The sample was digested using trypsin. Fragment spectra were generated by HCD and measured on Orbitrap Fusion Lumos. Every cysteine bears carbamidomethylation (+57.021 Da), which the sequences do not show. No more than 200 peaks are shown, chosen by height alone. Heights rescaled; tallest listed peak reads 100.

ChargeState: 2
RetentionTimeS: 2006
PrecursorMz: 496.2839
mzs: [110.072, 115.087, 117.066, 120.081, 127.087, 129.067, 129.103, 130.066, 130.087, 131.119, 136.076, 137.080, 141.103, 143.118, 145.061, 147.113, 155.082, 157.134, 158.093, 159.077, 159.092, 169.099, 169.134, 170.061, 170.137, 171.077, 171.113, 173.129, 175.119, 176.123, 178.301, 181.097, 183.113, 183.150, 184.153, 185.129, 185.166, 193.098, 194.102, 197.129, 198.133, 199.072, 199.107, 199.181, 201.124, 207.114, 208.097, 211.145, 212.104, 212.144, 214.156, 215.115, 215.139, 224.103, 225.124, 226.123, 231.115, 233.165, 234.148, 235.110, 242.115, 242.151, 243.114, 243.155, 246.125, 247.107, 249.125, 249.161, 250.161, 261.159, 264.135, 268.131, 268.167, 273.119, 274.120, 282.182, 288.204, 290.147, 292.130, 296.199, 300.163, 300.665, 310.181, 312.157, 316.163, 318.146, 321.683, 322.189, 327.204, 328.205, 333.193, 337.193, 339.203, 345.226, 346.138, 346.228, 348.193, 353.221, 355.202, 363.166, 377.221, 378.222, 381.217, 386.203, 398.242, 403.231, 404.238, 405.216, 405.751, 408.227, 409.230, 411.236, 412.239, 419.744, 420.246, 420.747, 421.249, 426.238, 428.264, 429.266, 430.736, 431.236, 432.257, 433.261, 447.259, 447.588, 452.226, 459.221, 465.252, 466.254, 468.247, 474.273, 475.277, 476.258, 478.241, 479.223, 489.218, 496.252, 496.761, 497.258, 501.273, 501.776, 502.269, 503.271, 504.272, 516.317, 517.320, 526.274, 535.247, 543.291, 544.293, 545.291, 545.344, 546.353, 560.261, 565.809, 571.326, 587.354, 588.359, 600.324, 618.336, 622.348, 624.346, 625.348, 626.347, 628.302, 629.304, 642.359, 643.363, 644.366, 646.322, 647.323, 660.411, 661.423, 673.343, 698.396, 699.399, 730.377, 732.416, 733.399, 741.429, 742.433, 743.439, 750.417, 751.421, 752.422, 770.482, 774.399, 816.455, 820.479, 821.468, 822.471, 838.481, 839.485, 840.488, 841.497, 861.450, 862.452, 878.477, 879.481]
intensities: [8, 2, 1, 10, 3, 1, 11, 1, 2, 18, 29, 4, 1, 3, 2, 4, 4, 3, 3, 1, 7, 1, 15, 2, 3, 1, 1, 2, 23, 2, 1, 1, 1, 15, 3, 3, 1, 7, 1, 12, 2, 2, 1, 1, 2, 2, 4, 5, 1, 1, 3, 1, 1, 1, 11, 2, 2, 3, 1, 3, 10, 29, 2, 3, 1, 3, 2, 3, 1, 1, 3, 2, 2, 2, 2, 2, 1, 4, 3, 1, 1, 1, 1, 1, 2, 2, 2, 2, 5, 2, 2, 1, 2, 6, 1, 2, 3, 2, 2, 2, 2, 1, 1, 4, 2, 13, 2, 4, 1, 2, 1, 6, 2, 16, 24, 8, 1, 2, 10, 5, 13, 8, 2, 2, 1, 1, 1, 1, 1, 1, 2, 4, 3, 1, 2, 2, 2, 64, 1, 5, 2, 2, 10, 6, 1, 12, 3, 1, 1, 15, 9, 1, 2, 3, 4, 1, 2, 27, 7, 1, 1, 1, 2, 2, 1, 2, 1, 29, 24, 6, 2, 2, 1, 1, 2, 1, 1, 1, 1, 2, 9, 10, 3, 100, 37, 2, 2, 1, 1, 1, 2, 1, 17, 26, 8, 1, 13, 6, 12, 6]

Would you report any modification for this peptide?
No.

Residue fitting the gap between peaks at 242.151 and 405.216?
The spacing of 163.065 matches tyrosine (Y), whose residue mass is 163.063.

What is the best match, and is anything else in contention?
IQYAILDR
Conf.: 0.99
Runners-up: none

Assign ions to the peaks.
- 175.12: y1
- 290.15: y2
- 403.23: y3
- 516.32: y4
- 587.35: y5
- 750.42: y6
- 878.48: y7
- 242.15: b2
- 405.22: b3
- 158.09: y1-NH3
- 273.12: y2-NH3
- 386.20: y3-NH3
- 861.45: y7-NH3
- 430.74: y7-H2O++
- 225.12: b2-NH3
- 459.22: b4-NH3
- 571.33: b5-H2O
- 214.16: a2
- 377.22: a3
- 157.13: internal AI-CO
- 185.13: internal AI
- 207.11: internal YA-CO
- 235.11: internal YA
- 264.14: internal QY-CO
- 292.13: internal QY
- 348.19: internal YAI
- 363.17: internal QYA
- 136.08: Imm-Y
- 137.08: Imm-Y isotope
- 176.12: y1 isotope
- 243.16: b2 isotope
- 378.22: a3 isotope
- 404.24: y3 isotope
- 431.24: y7-H2O++ isotope
- 517.32: y4 isotope
- 588.36: y5 isotope
- 751.42: y6 isotope
- 752.42: y6 2nd isotope
- 862.45: y7-NH3 isotope
- 879.48: y7 isotope

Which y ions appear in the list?
y1, y2, y3, y4, y5, y6 and y7.

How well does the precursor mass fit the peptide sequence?
Expected m/z 496.2822; deviation +3.4 ppm.

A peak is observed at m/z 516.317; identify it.
m/z 516.317, ion y4, the last 4 residues (ILDR), charge 1+.